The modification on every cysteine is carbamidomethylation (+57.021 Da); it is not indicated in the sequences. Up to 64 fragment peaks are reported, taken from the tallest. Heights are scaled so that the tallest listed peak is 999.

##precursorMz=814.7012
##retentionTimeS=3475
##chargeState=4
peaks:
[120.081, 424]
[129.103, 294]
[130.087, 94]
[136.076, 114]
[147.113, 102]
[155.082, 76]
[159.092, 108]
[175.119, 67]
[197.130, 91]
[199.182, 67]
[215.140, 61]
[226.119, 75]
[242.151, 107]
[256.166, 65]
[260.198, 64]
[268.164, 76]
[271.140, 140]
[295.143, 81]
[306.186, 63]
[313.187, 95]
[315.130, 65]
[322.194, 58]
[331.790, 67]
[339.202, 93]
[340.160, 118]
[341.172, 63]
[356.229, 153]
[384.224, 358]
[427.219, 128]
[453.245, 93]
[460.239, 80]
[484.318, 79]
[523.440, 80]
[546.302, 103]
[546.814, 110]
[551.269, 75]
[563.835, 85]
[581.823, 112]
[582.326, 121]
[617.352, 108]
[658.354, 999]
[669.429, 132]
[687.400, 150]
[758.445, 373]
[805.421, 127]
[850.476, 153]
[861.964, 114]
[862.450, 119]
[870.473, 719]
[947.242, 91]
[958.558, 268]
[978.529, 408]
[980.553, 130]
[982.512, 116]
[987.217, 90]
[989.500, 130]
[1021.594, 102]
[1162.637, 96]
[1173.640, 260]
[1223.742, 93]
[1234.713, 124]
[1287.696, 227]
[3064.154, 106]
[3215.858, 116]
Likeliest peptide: AALGAPTLDPALAALGLPGANLNSQSLAADQLLK
Estimated confidence: fairly confident
Modified residues: none | Calculated mass: 3254.7874 Da | Mass error: -3.6 ppm | Matched intensity: 50% | Source protein: Serine/arginine-rich splicing factor 11 (SRSF11, Q05519) | Location: 156-189 | Order not fixed by the main ion series: A1-L3, P6-T7, L8-A11, L12-A13, A14-L17, P18-L22, S24-Q25, S26-L27, A29-L32
Ion assignments:
mz,ion
129.103,y1-H2O
130.087,y1-NH3
147.113,y1
226.119,internal GAP
242.151,internal ALG
256.166,b3
260.198,y2
268.164,internal GLP
313.187,b4
315.130,internal ADQ
339.202,internal LGAP
340.160,internal PGAN
356.229,a5
384.224,b5
427.219,internal PTLD
453.245,internal PGANL
484.318,y4-NH3
582.326,b7
687.400,y6
758.445,y7
861.964,y17-NH3 2+
870.473,y17 2+
958.558,y9
978.529,b11
1162.637,b13
1173.640,y11
1287.696,y12

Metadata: The specimen is from Homo sapiens. Tandem mass spectra were obtained by HCD.